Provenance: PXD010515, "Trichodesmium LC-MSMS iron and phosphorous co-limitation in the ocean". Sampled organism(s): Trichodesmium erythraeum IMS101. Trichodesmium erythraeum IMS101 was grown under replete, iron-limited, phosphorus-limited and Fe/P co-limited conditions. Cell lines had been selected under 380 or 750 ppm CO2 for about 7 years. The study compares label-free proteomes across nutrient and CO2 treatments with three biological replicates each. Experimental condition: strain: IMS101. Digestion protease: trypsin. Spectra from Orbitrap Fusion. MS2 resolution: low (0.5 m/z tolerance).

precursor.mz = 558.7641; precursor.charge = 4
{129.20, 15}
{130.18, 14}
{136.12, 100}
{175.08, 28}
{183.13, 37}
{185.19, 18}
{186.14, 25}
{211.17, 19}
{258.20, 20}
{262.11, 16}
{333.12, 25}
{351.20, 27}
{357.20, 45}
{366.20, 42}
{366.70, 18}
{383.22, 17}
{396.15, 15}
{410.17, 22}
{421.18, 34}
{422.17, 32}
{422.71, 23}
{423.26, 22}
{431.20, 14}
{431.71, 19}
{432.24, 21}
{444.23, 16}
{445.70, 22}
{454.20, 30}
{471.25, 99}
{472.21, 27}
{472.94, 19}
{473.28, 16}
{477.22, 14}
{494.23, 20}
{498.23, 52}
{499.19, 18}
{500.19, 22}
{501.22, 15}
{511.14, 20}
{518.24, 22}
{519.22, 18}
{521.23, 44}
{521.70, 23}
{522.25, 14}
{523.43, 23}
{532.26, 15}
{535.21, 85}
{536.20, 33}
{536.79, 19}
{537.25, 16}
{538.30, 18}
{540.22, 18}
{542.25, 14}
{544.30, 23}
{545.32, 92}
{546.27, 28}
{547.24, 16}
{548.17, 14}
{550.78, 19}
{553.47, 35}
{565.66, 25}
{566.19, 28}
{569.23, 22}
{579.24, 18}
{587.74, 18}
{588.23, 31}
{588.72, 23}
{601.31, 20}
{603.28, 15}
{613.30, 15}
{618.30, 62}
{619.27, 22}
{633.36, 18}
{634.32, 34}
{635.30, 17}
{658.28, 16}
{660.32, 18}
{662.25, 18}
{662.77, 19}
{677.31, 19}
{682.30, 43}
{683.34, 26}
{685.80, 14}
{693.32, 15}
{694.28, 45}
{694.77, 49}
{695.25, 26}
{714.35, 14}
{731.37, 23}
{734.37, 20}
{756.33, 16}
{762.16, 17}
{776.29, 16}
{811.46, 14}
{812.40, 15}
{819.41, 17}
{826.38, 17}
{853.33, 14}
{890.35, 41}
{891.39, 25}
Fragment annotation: 136.12 -> imm Y; 175.08 -> y1; 351.20 -> b3; 410.17 -> b7^2+; 421.18 -> y3; 445.70 -> b8^2+; 494.23 -> b9^2+; 518.24 -> b5-17 or y4-17; 535.21 -> y4; 536.20 -> y4 M+1; 550.78 -> b10^2+; 579.24 -> b11^2+; 682.30 -> y5 or b6; 694.77 -> b13^2+; 776.29 -> y13^2+ or b14^2+; 819.41 -> b7; 890.35 -> b8; 891.39 -> b8 M+1
Best match: NVHAIM[Oxidation]HAPLGDDYFNVM[Oxidation]R
Chance of being right: 0.99
Could also be: n/a
Modifications: oxidation on M6 and oxidation on M18
Mass error: +0.9 ppm
Share of listed intensity explained: 24%
Bond coverage: 10 of 18
Protein match: Light-independent protochlorophyllide reductase subunit B (chlB, Q10Y17)
Residues: 25-43
Protein's organism: Trichodesmium erythraeum
Neutral mass: 2231.027 Da